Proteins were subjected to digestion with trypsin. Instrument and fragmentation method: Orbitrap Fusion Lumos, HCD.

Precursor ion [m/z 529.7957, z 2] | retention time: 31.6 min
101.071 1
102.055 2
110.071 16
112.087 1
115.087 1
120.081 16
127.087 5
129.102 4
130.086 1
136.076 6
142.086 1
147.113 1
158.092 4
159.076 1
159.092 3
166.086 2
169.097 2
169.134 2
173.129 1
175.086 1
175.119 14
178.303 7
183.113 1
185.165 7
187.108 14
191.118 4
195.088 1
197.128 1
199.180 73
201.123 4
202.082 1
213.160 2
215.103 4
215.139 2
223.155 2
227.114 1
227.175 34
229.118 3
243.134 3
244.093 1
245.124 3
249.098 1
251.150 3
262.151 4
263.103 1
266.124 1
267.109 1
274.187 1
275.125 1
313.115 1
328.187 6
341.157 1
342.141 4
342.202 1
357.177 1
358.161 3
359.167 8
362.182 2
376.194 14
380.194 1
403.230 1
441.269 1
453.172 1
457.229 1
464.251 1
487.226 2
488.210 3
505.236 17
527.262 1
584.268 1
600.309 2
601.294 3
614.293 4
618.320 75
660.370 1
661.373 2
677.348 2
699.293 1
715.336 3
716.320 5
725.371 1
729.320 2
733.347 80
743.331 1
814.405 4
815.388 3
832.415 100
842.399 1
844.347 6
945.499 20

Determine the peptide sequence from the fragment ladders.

From precursor m/z 529.7957 and charge 2+, the neutral mass comes to 1057.577 Da.

y-ion ladder, read starting at the C-terminus, from H2O plus a proton (19.018):
y1 175.119: +156.101 = R
y2 262.151: +87.032 = S
y3 376.194: +114.043 = N
y4 505.236: +129.042 = E
y5 618.320: +113.084 = L/I
y6 733.347: +115.027 = D
y7 832.415: +99.068 = V
y8 945.499: +113.084 = L/I
From the last y ion to the intact peptide (MH+): 113.09 = L/I

Start at 1.007 (a proton) and follow the b series from the N-terminus:
b2 227.175: +226.168 = a gap consistent with L/I + L/I
b4 441.269: +214.094 = possibly D + V (order not shown)

The matched sequence, LLVDLENSR, has a theoretical mass of 1057.577 Da. The masses do not tell L from I, so that choice is not read from the ladders.

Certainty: 99%
Labelled peaks: 175.119 = y1, 262.151 = y2, 376.194 = y3, 505.236 = y4, 618.320 = y5, 733.347 = y6, 832.415 = y7, 945.499 = y8, 227.175 = b2, 441.269 = b4, 158.092 = y1-NH3, 245.124 = y2-NH3, 359.167 = y3-NH3, 487.226 = y4-H2O, 488.210 = y4-NH3, 600.309 = y5-H2O, 601.294 = y5-NH3, 715.336 = y6-H2O, 716.320 = y6-NH3, 814.405 = y7-H2O, 815.388 = y7-NH3, 464.251 = y8-H2O++, 199.180 = a2, 185.165 = internal LV-CO, 187.108 = internal VD-CO, 201.123 = internal DL-CO, 202.082 = internal NS, 213.160 = internal LV, 215.103 = internal VD, 215.139 = internal LE-CO, 229.118 = internal DL, 243.134 = internal LE, 244.093 = internal EN, 328.187 = internal LVD, 357.177 = internal LEN, 358.161 = internal DLE, 457.229 = internal VDLE, 102.055 = imm E, 112.087 = imm R-NH3